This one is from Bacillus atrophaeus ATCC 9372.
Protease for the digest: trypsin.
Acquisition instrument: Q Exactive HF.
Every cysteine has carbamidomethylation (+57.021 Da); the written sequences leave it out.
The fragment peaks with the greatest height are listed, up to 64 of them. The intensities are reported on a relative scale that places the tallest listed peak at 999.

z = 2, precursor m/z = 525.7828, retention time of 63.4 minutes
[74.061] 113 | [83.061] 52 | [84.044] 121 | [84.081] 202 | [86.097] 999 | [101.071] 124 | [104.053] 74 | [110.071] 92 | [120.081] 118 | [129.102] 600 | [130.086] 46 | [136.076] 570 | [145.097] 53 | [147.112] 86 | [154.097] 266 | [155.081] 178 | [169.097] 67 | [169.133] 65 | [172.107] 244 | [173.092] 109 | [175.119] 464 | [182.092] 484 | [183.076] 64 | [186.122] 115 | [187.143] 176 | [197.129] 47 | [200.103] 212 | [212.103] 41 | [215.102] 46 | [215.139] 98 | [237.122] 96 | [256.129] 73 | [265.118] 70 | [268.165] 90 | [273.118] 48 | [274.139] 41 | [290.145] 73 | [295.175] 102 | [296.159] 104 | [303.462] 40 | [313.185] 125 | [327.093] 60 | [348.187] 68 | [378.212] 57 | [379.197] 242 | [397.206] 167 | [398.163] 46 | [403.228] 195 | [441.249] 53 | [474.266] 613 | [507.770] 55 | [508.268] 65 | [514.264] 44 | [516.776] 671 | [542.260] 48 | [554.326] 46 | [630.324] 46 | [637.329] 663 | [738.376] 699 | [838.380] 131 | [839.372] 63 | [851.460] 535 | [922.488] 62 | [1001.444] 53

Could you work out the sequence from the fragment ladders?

The 2+ precursor ion, m/z 525.7828, has neutral mass 1049.551 Da.

y series, C-terminal end first, starting from the mass of water plus a proton (19.018):
y1 175.119: +156.101 = R
y2 290.145: +115.026 = D
y3 403.228: +113.083 = L/I
y4 474.266: +71.038 = A
y5 637.329: +163.063 = Y
y6 738.376: +101.047 = T
y7 851.460: +113.084 = L/I
y8 922.488: +71.028 = A
Taking the last y ion from MH+ leaves 128.07 = Q

b series from the N-terminal end, starting value H+ (1.007):
b2 200.103: +199.096 = a gap that fits A + Q (order open)
b3 313.185: +113.082 = L/I

The matching sequence is QALTYALDR, which has a calculated mass of 1049.551 Da. These steps cannot tell L from I.

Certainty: 0.99
Labelled peaks:
ion	m/z
y1	175.12
y2	290.15
y3	403.23
y4	474.27
y5	637.33
y6	738.38
y7	851.46
y8	922.49
b2	200.10
b3	313.19
y2-NH3	273.12
b2-H2O	182.09
b2-NH3	183.08
b3-H2O	295.18
b3-NH3	296.16
b4-NH3	397.21
b6-H2O	630.32
a1	101.07
a2	172.11
p-H2O^2+	516.78
int(LT-CO)	187.14
int(LT-H2O)	197.13
int(LT)	215.14
int(TY-CO)	237.12
int(TY)	265.12
immonium T	74.06
immonium Q-NH3	84.04
immonium L/I	86.10
immonium Y	136.08